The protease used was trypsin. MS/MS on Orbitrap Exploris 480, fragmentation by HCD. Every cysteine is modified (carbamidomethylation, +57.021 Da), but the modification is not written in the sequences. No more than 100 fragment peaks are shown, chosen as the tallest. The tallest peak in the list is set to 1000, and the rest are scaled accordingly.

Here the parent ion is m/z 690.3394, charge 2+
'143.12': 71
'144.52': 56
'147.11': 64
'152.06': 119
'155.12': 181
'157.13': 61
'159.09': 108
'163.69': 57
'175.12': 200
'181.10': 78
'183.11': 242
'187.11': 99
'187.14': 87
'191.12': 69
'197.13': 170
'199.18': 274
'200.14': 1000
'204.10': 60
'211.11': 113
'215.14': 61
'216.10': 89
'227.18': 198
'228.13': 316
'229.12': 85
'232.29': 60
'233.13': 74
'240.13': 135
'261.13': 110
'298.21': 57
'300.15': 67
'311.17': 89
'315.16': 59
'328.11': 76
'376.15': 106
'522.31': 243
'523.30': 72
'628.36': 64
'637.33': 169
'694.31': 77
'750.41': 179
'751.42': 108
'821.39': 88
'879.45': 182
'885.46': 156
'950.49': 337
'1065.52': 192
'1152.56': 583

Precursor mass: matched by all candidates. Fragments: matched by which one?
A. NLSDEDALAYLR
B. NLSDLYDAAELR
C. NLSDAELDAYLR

The answer is C, NLSDAELDAYLR. Matched ions (b and y): 7 for A, 6 for B and 10 for C.

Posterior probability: 0.90
Assigned peaks: a2 (200.14), y10 (1152.56), y8 (950.49), b2 (228.13), y4 (522.31), y1 (175.12), y9 (1065.52), y7 (879.45), y6 (750.41), y5 (637.33), b2-NH3 (211.11), internal LD (229.12), internal LDA (300.15), b3 (315.16)